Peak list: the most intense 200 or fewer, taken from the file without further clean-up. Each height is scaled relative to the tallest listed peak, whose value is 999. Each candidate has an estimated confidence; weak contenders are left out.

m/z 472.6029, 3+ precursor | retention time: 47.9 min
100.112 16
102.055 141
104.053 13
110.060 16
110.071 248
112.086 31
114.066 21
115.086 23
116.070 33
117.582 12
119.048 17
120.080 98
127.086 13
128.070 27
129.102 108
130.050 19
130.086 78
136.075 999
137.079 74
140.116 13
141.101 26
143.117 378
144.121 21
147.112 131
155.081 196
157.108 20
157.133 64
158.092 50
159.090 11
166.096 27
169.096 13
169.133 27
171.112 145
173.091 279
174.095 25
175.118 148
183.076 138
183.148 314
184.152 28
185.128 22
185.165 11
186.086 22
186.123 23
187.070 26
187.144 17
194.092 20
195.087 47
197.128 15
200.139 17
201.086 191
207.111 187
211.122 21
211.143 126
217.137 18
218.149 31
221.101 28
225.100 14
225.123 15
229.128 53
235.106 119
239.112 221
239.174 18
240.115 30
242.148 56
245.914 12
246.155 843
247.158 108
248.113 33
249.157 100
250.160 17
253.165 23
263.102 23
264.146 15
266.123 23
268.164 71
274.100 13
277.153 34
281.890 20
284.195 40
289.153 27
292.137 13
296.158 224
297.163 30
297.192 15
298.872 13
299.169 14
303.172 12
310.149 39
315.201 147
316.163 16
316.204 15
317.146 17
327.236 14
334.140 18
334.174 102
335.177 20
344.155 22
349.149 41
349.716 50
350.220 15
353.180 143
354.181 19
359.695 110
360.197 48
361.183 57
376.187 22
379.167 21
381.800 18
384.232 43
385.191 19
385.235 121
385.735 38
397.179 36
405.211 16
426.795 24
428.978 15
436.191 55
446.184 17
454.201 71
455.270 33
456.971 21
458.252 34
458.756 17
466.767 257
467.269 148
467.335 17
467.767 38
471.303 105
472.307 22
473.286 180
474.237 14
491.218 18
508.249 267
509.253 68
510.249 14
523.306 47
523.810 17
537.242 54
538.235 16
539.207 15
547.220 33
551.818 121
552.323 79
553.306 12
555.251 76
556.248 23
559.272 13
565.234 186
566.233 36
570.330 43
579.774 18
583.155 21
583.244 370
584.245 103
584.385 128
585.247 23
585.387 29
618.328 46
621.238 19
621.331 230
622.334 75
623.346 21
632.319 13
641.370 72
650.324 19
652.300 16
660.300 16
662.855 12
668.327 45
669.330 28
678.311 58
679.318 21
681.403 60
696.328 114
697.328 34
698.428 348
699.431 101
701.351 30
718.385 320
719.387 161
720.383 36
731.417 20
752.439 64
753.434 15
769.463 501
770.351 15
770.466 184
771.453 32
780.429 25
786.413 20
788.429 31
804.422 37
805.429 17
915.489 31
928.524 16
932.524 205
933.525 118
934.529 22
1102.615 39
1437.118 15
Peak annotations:
147.11 y1
218.15 y2
315.20 y3
584.39 y5
698.43 y6
349.72 y6(2+)
769.46 y7
385.24 y7(2+)
932.52 y8
466.77 y8(2+)
523.31 y9(2+)
551.82 y10(2+)
201.09 b2
129.10 y1-H2O
130.09 y1-NH3
200.14 y2-H2O
297.19 y3-H2O
681.40 y6-NH3
752.44 y7-NH3
458.25 y8-NH3(2+)
183.08 b2-H2O
296.16 b3-H2O
353.18 b4-H2O
102.06 a1
173.09 a2
141.10 internal PA-CO
143.12 internal LG-CO
157.13 internal AL-CO
158.09 internal AN-CO
169.10 internal PA
171.11 internal LG
185.13 internal AL
186.09 internal AN
207.11 internal YA-CO
235.11 internal YA
242.15 internal ALG
249.16 internal LY-CO
277.15 internal LY
284.20 internal LGL
299.17 internal ANL
334.17 internal GLY
349.15 internal YAN
384.23 internal NLR
405.21 internal GLYA
455.27 internal ANLR
112.09 immonium R-NH3
136.08 immonium Y
137.08 immonium Y isotope
144.12 internal LG-CO isotope
174.10 a2 isotope
250.16 internal LY-CO isotope
297.16 b3-H2O isotope
316.20 y3 isotope
335.18 internal GLY isotope
350.22 y6(2+) isotope
354.18 b4-H2O isotope
385.74 y7(2+) isotope
458.76 y8-NH3(2+) isotope
467.27 y8(2+) isotope
467.77 y8(2+) 2nd isotope
523.81 y9(2+) isotope
552.32 y10(2+) isotope
585.39 y5 isotope
699.43 y6 isotope
770.47 y7 isotope
933.53 y8 isotope
934.53 y8 2nd isotope
Call: EALGLYANLRPAK
Confidence: 99%
Formula: C64H106N18O18; Theoretical neutral mass: 1414.7932 Da; Mass error: -4.5 ppm; Matched intensity: 49%; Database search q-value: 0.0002; Organism: Nitrospira moscoviensis
Apparently also in the isolation window: HTASGELPLFDAR (3+), giving y1 175.12, b2 239.11, y2 246.16, b3 310.15, y3 361.18, b4 397.18, b5 454.20, y4 508.25, b6 583.24, y5 621.33, b7 696.33, y6 718.39

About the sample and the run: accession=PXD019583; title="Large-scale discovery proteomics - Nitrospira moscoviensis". The sample analysed here came from Nitrospira moscoviensis. Experimental condition: run type: fraction series; strain: M-1; genome: NZ_CP011801.1; material: cells; medium: NOB mineral salts medium with nitrite; setting: membrane bioreactor, steady state; extract: soluble protein fraction, high pH reversed-phase fractionated; fraction: high pH fraction 5. The peptides come from proteins digested with trypsin. Instrument of acquisition: Q Exactive.